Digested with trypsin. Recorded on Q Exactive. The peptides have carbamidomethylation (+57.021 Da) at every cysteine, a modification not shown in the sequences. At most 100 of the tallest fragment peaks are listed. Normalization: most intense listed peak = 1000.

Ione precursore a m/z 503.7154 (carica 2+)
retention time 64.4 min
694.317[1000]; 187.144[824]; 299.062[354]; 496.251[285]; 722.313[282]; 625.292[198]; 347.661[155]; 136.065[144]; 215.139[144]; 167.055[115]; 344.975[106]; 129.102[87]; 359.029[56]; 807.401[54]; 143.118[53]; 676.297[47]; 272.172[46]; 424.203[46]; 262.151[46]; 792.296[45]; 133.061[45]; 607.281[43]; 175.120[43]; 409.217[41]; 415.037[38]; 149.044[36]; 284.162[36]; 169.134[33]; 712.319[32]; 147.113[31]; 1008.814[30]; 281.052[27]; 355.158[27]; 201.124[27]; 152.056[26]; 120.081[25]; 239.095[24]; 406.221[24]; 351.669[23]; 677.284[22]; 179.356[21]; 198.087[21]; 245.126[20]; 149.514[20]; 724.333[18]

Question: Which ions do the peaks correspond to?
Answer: 175.120 y1 +R, 262.151 y2 +S, 409.217 y3 +F, 496.251 y4 +S, 625.292 y5 +E, 792.296 y6 +S[Phospho], 215.139 b2 +TL, 245.126 y2-17, 607.281 y5-18, 694.317 y6-98, 347.661 y6-98^2, 807.401 y7-98, 284.162 b3-98, 187.144 a2, 120.081 imm F

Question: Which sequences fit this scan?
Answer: TLS[Phospho]ESFSR
Reliability: 0.99
Also possible: none found

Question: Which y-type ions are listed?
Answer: y1, y2, y3, y4, y5 and y6.

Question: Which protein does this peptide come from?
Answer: Cyclin-dependent kinase 14 (CDK14, O94921), residues 22 to 29.

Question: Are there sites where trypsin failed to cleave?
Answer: Zero.